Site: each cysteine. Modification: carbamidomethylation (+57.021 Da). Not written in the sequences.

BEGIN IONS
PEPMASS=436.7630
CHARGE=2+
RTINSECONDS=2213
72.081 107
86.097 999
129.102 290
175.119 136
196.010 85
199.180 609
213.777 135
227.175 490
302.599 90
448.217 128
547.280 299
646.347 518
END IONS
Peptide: ILVVASDR, likely / LLVVASDR, unlikely
Observed mass: 871.511 Da
Fragment matches under the best match: immonium V 72.081; immonium L/I 86.097; y1 175.119; a2 199.180; b2 227.175; y4 448.217; y5 547.280; y6 646.347

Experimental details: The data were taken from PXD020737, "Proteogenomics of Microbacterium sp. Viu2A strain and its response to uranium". Taxonomy: Microbacterium sp. Conditions of this sample: strain: Viu2A. Digestion was done with trypsin. Instrument: Q Exactive HF.